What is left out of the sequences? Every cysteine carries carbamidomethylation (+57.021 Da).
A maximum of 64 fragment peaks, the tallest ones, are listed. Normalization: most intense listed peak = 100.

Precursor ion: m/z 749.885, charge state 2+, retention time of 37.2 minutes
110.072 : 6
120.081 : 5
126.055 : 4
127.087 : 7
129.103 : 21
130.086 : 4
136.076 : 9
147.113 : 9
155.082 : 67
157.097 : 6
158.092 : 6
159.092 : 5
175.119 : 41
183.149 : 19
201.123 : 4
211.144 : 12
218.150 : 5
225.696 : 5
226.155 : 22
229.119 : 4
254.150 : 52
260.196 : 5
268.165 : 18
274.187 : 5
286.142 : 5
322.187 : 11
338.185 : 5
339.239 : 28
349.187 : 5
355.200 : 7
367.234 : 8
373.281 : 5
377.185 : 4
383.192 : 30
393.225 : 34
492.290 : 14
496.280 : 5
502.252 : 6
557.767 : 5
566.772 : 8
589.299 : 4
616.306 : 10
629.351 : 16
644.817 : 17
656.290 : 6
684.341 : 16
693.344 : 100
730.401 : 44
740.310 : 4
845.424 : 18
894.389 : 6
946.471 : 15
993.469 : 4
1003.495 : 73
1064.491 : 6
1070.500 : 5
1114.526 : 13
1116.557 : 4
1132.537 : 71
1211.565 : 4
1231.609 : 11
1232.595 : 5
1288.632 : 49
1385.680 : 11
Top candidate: IPGVEGTDTHVAFR
ID confidence: confident
Competing matches: none in contention
Modified residues: none; Elemental formula: C66H103N19O21; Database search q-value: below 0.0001; Source protein: Lrp/AsnC ligand binding domain-containing protein (OGH68_09390, A0ABY6I7F6); Observed mass: 1497.755 Da; Residues whose order the peaks leave open: none
Fragment annotation:
110.072: Imm-H
120.081: Imm-F
127.087: int PG-CO
129.103: int GV-CO
155.082: int PG
157.097: int GV
158.092: y1-NH3
175.119: y1
183.149: a2
201.123: int VE-CO
211.144: b2
229.119: int VE
254.150: int PGV
268.165: b3
286.142: int GVE
322.187: y2
339.239: a4
367.234: b4
383.192: int PGVE
393.225: y3
492.290: y4
496.280: b5
502.252: y9(2+)
557.767: y10-H2O(2+)
566.772: y10(2+)
589.299: b12(2+)
616.306: y11(2+)
629.351: y5
644.817: y12(2+)
684.341: y13-H2O(2+)
693.344: y13(2+)
730.401: y6
845.424: y7
946.471: y8
1003.495: y9
1114.526: y10-H2O
1132.537: y10
1231.609: y11
1288.632: y12
1385.680: y13

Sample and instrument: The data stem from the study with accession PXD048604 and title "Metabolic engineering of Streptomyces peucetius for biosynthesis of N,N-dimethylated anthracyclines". The sample under study is from Streptomyces peucetius subsp. caesius. Protease for the digest: trypsin. The fragmentation method was HCD, and the measurements were made on Q Exactive HF.